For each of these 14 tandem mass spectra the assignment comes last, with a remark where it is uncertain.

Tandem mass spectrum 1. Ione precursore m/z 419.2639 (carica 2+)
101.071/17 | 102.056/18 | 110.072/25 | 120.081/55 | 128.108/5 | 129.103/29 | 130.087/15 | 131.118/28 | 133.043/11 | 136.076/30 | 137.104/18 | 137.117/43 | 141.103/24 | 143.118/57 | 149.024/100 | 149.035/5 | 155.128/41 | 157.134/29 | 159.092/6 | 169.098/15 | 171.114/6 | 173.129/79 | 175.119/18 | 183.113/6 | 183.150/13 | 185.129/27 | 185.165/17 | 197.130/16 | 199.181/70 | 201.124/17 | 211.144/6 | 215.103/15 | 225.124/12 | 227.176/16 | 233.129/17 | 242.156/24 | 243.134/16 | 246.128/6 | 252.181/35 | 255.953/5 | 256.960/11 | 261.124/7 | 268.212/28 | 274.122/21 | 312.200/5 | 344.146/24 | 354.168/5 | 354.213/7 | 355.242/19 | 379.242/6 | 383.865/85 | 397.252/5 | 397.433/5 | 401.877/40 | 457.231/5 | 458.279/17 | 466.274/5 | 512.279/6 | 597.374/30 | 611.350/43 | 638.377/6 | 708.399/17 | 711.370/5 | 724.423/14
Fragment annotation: 102.06 immonium E, 137.12 y1-H2O, 155.13 y1, 199.18 a2, 227.18 b2, 268.21 y2, 354.21 y6-NH3^2, 379.24 y3-H2O, 397.25 y3, 512.28 y4, 611.35 y5, 724.42 y6
Interpretation: IIVDELK[Label:13C(6)15N(2)] 95%
Theoretical neutral mass: 836.5099 Da

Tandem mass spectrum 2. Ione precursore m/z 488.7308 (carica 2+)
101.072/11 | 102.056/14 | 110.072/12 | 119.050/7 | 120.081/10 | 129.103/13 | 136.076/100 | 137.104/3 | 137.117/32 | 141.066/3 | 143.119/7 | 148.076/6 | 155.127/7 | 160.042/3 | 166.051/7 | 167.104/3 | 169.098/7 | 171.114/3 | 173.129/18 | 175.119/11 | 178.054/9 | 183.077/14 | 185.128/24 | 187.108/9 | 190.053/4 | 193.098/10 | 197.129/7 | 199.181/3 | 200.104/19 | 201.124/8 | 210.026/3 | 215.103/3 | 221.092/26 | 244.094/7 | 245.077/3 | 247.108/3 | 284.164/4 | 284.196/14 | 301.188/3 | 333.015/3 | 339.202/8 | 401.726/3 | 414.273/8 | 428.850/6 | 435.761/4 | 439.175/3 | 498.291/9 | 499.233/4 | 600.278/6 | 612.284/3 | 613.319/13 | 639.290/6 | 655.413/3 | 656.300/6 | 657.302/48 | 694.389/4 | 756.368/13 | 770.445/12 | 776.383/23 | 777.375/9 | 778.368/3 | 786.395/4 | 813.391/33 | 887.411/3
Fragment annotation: 136.08 immonium Y, 185.13 y1, 193.10 a2, 221.09 b2, 339.20 y3, 499.23 y4, 600.28 y5, 639.29 y6-H2O, 657.30 y6, 756.37 y7, 813.39 y8
Interpretation: YGVGTC[Carbamidomethyl]GPR[Label:13C(6)15N(4)] 99%
Theoretical neutral mass: 975.4472 Da

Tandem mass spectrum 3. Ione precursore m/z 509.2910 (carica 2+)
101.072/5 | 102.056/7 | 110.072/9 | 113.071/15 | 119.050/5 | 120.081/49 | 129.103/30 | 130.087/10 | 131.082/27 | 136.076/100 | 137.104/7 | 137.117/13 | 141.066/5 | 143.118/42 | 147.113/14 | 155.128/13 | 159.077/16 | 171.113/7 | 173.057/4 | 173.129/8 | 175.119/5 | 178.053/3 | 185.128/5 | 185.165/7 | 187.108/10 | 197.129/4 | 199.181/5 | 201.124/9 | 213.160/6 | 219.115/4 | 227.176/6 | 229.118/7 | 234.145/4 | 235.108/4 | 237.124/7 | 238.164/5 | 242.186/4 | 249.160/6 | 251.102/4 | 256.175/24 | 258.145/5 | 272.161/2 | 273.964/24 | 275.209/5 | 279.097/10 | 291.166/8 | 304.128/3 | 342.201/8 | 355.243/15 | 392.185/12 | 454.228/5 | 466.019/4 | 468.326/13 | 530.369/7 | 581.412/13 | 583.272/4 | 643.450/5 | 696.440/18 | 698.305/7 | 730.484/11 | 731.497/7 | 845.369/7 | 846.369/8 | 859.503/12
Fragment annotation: 131.08 a2, 136.08 immonium Y, 137.12 y1-H2O, 141.07 b2-H2O, 155.13 y1, 159.08 b2, 238.16 y2-H2O, 256.18 y2, 304.13 b3-H2O, 342.20 internal DIL, 355.24 y3, 392.19 internal YDI, 468.33 y4, 581.41 y5, 696.44 y6, 859.50 y7
Interpretation: GTYDILVTK[Label:13C(6)15N(2)] 99%
Theoretical neutral mass: 1016.5634 Da

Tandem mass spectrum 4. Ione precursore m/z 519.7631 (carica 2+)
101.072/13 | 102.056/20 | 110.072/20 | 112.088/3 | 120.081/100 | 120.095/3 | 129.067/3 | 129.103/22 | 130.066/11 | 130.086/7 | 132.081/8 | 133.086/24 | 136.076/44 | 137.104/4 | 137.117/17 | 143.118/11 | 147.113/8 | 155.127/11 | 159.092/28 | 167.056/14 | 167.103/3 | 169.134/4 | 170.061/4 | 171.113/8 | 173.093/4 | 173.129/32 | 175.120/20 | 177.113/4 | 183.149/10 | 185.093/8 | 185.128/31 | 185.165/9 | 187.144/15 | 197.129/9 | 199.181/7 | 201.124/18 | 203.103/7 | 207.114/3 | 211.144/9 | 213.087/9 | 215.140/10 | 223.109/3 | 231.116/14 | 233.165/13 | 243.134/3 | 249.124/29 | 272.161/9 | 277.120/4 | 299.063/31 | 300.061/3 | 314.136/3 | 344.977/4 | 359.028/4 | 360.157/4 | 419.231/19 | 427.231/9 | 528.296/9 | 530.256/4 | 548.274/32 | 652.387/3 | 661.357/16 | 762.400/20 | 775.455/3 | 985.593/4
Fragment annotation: 102.06 a1, 120.08 immonium F, 185.13 y1, 249.12 a2, 272.16 y2, 277.12 b2, 360.16 b3-H2O, 419.23 y3, 548.27 y4, 661.36 y5, 762.40 y6
Interpretation: EFTLEFSR[Label:13C(6)15N(4)] 99%
Theoretical neutral mass: 1037.5057 Da

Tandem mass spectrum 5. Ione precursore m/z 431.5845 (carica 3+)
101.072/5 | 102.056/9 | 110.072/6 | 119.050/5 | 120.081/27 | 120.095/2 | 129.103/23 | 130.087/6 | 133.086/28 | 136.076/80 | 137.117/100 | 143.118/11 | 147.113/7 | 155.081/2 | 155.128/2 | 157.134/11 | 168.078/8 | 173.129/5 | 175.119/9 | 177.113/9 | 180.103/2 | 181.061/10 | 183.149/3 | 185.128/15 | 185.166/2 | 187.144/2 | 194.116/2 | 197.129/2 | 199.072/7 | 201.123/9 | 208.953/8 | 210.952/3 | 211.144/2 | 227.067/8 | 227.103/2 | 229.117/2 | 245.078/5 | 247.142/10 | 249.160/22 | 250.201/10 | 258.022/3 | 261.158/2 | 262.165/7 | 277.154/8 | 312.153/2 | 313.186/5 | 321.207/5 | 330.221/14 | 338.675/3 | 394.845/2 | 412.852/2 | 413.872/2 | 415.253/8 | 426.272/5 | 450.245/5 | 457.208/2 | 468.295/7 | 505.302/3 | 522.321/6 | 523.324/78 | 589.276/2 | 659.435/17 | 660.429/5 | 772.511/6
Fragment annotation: 101.07 immonium Q, 102.06 a1, 136.08 immonium Y, 185.13 y1, 227.07 b2-H2O, 245.08 b2, 262.17 y4^2, 313.19 y2, 330.22 y5^2, 426.27 y3, 468.30 y7^2, 523.32 y4, 659.44 y5, 772.51 y6
Interpretation: EDLYLK[Label:13C(6)15N(2)]PIQR[Label:13C(6)15N(4)] 99%
Theoretical neutral mass: 1291.7255 Da

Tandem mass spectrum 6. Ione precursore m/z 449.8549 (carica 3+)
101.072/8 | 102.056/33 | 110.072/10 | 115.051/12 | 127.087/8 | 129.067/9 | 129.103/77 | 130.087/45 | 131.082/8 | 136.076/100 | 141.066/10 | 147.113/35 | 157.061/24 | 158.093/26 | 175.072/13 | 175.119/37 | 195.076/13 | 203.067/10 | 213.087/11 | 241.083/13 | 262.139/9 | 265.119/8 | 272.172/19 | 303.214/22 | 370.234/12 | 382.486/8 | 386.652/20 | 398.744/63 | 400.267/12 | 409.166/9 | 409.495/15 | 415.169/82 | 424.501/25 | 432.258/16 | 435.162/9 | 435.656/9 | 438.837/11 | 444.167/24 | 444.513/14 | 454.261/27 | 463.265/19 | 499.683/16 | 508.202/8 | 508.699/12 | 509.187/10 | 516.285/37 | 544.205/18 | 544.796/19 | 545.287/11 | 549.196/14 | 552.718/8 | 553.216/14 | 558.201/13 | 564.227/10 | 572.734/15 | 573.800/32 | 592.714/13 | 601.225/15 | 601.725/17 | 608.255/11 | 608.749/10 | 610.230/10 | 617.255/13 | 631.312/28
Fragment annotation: 101.07 immonium Q, 129.10 y1-H2O, 130.09 y1-NH3, 136.08 immonium Y, 147.11 y1, 158.09 a2, 262.14 y2, 386.65 b6^2, 435.16 b7-H2O^2, 435.66 b7-NH3^2, 444.17 b7^2, 499.68 b8-NH3^2, 508.20 b8^2, 572.73 y9-H2O^2, 592.71 b10-NH3^2, 601.23 b10^2, 601.73 b10^2 iso1, 608.26 y10-H2O^2, 608.75 y10-NH3^2, 617.26 y10^2
Interpretation: NAEQYKDQADK + a calcium ion in place of two protons (+37.947 Da) (site open) 90%

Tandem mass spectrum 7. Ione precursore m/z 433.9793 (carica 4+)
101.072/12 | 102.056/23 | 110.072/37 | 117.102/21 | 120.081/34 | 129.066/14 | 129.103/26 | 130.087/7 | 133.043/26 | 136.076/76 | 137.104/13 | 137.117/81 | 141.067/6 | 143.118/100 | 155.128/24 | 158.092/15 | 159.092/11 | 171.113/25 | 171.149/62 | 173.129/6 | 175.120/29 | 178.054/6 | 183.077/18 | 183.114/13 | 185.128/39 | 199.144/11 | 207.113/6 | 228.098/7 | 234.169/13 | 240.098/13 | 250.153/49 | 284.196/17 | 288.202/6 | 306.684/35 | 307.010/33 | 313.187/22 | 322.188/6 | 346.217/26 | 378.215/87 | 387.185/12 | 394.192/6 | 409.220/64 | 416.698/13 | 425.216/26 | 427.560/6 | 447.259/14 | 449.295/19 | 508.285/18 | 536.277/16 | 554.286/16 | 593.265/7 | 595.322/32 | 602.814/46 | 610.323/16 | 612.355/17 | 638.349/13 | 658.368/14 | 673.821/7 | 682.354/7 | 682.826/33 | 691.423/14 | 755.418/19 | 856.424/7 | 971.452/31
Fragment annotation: 101.07 immonium Q, 102.06 immonium E, 133.04 immonium C(cam), 136.08 immonium Y, 143.12 a2, 171.11 b2, 185.13 y1, 306.68 y4^2, 313.19 y2, 449.30 y3, 554.29 y8^2, 593.27 internal PK[Label:13C(6)15N(2)]DED, 602.81 y9^2, 612.36 y4, 673.82 y10-H2O^2, 682.83 y10^2, 856.42 y6, 971.45 y7
Interpretation: AVVVC[Carbamidomethyl]PK[Label:13C(6)15N(2)]DEDYK[Label:13C(6)15N(2)]QR[Label:13C(6)15N(4)] 99%
Theoretical neutral mass: 1731.8824 Da

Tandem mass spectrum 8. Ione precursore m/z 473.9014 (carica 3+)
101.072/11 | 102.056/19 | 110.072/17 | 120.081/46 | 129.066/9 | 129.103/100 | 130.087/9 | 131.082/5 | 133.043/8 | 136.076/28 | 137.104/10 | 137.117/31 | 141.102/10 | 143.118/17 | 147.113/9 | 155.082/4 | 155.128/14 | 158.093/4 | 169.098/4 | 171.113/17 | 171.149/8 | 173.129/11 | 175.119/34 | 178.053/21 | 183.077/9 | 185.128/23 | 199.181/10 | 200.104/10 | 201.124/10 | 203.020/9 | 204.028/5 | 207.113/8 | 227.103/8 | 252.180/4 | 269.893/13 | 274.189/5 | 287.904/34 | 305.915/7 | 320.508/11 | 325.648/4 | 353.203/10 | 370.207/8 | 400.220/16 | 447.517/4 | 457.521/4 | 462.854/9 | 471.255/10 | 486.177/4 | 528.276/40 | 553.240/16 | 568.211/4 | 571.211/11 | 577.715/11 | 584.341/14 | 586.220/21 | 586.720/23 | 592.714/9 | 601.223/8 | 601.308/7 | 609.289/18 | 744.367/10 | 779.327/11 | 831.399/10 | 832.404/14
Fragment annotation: 102.06 immonium E, 110.07 immonium H, 155.08 b2-H2O, 185.13 y1, 325.65 b7^2, 400.22 y4, 471.26 y5, 528.28 y6, 553.24 b6, 609.29 b14-H2O^2, 779.33 b8
Interpretation: ATHDGAPELGAGGTR[Label:13C(6)15N(4)] 99%
Theoretical neutral mass: 1418.6778 Da

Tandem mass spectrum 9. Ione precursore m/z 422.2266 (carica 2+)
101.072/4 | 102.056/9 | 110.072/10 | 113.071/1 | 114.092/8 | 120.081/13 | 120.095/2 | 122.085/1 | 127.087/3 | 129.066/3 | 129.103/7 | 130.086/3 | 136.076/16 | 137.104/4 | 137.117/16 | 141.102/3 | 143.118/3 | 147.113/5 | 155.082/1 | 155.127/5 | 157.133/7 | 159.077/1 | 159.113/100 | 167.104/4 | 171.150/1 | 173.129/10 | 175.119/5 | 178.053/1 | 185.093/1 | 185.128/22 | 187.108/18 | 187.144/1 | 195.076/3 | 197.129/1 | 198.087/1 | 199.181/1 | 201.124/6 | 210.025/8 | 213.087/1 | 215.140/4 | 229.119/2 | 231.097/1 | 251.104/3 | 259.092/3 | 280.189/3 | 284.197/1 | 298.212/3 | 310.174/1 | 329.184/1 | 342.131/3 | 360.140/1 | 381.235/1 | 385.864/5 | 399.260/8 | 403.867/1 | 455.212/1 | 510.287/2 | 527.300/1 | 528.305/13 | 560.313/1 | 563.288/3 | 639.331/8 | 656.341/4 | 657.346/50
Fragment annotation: 102.06 immonium E, 159.11 a2, 185.13 y1, 187.11 b2, 187.14 internal TL-CO, 197.13 internal TL-H2O, 201.12 internal VE-CO, 213.09 internal ET-H2O, 215.14 internal TL, 229.12 internal VE, 231.10 internal ET, 259.09 internal EE, 298.21 y2, 342.13 internal EET-H2O, 360.14 internal EET, 399.26 y3, 528.31 y4, 639.33 y5-H2O, 657.35 y5
Interpretation: SVEETLR[Label:13C(6)15N(4)] 80%; else SVEETIR[Label:13C(6)15N(4)] 20%
Leucine and isoleucine cannot be told apart here.

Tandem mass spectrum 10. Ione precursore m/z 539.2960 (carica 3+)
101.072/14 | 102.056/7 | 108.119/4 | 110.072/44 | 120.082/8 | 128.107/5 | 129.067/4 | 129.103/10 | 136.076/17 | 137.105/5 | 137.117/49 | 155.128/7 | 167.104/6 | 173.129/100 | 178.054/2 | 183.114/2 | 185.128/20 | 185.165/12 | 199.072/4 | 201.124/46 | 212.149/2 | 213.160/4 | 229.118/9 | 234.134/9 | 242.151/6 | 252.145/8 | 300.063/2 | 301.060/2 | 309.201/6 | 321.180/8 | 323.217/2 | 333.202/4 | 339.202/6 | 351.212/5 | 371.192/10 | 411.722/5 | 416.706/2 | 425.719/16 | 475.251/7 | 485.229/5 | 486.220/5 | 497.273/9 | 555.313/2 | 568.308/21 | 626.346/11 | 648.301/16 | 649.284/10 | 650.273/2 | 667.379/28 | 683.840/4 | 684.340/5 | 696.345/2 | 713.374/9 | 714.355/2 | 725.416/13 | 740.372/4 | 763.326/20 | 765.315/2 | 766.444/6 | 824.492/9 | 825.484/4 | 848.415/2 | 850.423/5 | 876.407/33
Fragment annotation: 101.07 immonium Q, 110.07 immonium H, 136.08 immonium Y, 183.11 b3^2, 185.13 y1, 242.15 y2, 339.20 y3, 416.71 b7-H2O^2, 425.72 b7^2, 475.25 b8^2, 497.27 y5, 568.31 y6, 667.38 y7, 683.84 y13^2, 684.34 y13^2 iso1, 696.35 b6-NH3, 713.37 b6, 740.37 y14^2, 766.44 y8, 850.42 b7
Interpretation: K[Label:13C(6)15N(2)]LDYGQHVVAGTPGR[Label:13C(6)15N(4)] 99%
Theoretical neutral mass: 1614.8597 Da

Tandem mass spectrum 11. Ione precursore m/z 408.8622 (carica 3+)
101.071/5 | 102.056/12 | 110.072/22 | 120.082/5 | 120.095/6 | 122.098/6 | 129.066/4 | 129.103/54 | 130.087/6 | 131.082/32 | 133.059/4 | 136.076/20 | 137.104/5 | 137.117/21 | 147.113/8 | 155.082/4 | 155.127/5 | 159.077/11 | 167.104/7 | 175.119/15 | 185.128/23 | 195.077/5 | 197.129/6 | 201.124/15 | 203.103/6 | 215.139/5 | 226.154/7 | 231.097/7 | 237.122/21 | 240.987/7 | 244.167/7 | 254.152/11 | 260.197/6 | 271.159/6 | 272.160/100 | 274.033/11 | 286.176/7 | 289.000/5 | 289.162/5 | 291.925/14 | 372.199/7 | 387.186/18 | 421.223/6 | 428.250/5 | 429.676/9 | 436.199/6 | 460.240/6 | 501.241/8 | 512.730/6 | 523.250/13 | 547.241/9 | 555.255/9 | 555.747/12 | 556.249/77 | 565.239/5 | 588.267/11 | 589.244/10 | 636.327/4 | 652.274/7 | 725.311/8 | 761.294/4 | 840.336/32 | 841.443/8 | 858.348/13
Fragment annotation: 155.08 internal PG, 185.13 y1, 201.12 b2, 254.15 y2-H2O, 272.16 y2, 387.19 y3, 429.68 y8^2, 512.73 y9^2, 547.24 y10-H2O^2, 556.25 y10^2, 589.24 y5, 636.33 b6, 761.29 y7, 840.34 y8-H2O, 858.35 y8
Interpretation: ISR[Label:13C(6)15N(4)]PGDSDDSR[Label:13C(6)15N(4)] 99%
Theoretical neutral mass: 1223.5645 Da

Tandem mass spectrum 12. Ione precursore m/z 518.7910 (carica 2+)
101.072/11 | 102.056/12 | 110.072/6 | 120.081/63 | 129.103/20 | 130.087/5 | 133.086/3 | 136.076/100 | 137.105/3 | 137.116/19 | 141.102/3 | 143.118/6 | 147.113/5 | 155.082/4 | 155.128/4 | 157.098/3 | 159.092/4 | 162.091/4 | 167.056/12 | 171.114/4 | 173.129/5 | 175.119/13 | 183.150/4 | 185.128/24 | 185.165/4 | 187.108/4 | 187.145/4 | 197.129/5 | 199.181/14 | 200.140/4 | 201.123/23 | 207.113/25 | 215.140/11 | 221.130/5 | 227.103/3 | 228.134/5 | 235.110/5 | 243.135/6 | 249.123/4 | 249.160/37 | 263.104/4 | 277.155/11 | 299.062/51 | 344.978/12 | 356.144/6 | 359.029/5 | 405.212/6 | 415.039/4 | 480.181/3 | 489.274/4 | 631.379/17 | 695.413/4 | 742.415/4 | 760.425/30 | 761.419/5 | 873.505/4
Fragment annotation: 102.06 immonium E, 136.08 immonium Y, 185.13 y1, 249.16 a2, 277.16 b2, 405.21 y3, 631.38 y5, 742.42 y6-H2O, 760.43 y6, 873.51 y7
Interpretation: YLELLGYR[Label:13C(6)15N(4)] 99%
Theoretical neutral mass: 1035.5629 Da

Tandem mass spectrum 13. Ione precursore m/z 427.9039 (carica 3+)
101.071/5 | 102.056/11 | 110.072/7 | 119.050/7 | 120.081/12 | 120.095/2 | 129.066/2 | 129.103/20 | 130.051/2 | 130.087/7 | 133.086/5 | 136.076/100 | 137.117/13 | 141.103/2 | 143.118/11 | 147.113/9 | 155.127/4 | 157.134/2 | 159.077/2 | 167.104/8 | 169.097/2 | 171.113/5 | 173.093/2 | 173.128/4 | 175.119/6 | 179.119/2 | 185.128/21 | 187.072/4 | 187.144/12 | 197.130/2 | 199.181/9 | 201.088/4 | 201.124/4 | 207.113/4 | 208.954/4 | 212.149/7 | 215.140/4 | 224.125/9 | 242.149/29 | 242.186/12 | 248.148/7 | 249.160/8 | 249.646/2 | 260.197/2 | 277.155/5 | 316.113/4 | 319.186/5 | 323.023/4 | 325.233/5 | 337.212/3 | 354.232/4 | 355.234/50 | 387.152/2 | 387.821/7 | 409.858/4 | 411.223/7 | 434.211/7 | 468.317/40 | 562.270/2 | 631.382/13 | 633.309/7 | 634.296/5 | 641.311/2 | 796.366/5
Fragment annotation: 101.07 a1, 102.06 immonium E, 136.08 immonium Y, 143.12 internal IG-CO, 159.08 internal AD-CO, 171.11 internal IG, 173.09 internal EA-CO, 185.13 y1, 187.07 internal AD, 201.09 internal EA, 242.15 y2, 248.15 b2-NH3, 249.16 internal YL-CO, 277.16 internal YL, 316.11 internal ADE, 319.19 b3-NH3, 355.23 y3, 387.15 internal ADEA, 434.21 b4-NH3, 468.32 y4, 562.27 b5-H2O, 631.38 y5, 633.31 b6-H2O, 634.30 b6-NH3, 796.37 b7-H2O
Interpretation: QK[Label:13C(6)15N(2)]ADEAYLIGR[Label:13C(6)15N(4)] 99%
Theoretical neutral mass: 1280.6844 Da

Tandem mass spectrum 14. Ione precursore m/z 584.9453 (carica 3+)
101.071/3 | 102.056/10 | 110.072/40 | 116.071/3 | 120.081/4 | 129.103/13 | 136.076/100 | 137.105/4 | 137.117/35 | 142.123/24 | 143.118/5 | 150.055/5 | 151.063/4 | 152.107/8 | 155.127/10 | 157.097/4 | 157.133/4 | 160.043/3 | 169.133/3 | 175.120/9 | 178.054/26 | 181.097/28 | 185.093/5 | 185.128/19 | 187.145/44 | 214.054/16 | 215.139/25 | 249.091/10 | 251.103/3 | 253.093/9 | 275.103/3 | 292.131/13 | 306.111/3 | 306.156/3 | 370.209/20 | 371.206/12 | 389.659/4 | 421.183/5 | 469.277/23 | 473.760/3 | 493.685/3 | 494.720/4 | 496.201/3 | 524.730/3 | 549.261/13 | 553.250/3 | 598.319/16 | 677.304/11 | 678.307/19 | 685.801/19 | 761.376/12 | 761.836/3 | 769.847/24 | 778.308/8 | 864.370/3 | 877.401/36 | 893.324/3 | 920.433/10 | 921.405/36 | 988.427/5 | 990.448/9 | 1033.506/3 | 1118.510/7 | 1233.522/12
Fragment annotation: 101.07 immonium Q, 102.06 immonium E, 110.07 immonium H, 136.08 immonium Y, 157.10 y2^2, 185.13 y1, 187.15 a2, 215.14 b2, 253.09 internal HD, 306.16 internal PAH, 370.21 y3, 421.18 internal PAHD, 469.28 y4, 598.32 y5, 685.80 y11^2, 761.38 y6, 769.85 y13^2, 877.40 b8, 990.45 y8, 1118.51 y9, 1233.52 y10
Interpretation: ITPAHDQNDYEVGQR[Label:13C(6)15N(4)] 99%
Theoretical neutral mass: 1751.8102 Da

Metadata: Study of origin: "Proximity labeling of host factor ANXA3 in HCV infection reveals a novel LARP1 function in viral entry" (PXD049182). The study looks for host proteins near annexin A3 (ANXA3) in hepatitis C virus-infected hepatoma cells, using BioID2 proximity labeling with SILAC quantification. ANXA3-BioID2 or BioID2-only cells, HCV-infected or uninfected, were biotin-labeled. Conditions of this sample: organism: Homo sapiens; hepatitis C virus; strain: Huh7.5; material: cell lysate streptavidin pull-down; extract: biotinylated proteins, streptavidin enrichment, in-gel trypsin digest. The protease used was trypsin. Spectra from Q Exactive, fragmentation method HCD.